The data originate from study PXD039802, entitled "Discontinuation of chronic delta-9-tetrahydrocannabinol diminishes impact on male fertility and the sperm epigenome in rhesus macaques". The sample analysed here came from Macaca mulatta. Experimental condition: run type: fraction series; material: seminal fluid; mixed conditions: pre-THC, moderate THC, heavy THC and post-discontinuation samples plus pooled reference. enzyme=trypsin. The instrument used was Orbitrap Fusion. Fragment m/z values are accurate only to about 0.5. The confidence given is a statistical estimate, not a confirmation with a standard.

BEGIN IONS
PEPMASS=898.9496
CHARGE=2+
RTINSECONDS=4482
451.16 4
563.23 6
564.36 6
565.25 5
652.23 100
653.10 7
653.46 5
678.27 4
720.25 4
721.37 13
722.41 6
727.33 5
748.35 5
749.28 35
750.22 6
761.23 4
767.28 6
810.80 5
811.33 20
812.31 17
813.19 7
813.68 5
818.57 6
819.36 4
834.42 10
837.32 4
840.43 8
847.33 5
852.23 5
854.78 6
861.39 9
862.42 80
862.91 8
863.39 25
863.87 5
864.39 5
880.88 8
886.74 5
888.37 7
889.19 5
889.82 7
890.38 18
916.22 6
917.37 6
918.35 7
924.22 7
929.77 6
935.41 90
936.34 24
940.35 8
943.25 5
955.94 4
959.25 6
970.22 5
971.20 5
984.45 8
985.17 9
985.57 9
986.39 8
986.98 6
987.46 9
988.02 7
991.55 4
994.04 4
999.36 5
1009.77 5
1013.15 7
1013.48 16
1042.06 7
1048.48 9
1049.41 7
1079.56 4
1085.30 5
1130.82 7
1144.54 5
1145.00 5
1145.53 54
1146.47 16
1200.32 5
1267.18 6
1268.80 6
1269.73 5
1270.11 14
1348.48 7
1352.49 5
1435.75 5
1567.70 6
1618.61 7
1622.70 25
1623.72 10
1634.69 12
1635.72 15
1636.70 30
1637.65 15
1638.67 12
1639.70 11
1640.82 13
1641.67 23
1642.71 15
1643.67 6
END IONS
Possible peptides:
1. [TMTpro]-GSNWIPADSFQDR [99%]
Mass error: +1.8 ppm
Bond coverage: 8 of 12
Measured neutral mass: 1795.885 Da
Stretches of unproven order: G1-S2, P6-A7, F10-D12
Annotation:
ion	m/z
y5	652.23
y8	935.41
b5	862.42
b8	1145.53
b4	749.28
b12	1622.70
y8+i	936.34
b7-17	1013.48
b8+i	1146.47
a4	721.37
b12+i	1623.72
a5	834.42
y9	1048.48
y11	1348.48
y8-17	918.35
y5+i	653.10
y9+i	1049.41
b3	563.23
y6	767.28
y4	565.25